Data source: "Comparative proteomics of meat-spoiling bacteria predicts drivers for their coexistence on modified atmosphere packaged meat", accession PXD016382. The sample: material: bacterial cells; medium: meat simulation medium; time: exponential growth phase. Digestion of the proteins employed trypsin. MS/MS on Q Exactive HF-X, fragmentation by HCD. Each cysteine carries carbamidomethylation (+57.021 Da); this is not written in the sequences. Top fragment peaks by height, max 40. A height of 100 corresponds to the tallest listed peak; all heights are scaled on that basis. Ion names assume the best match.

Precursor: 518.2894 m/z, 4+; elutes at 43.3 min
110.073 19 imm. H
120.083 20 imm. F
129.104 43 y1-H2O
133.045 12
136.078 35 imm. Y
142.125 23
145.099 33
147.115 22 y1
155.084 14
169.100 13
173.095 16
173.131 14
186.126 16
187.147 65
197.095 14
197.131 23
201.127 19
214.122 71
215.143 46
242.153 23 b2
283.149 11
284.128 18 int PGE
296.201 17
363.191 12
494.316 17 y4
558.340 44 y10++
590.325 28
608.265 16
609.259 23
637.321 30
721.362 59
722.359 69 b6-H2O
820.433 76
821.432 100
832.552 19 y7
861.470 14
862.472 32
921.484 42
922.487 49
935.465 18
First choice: IQFYTSTNPGEPLKPLHK - probable, 90%
Chemical formula: C96H148N24O27
Calculated monoisotopic mass: 2069.0946 Da
Precursor mass error: +16.4 ppm
Source protein: DNA repair protein RecN (recN, A0A2X0RGG1)
Residues: 411-428
Species: Brochothrix thermosphacta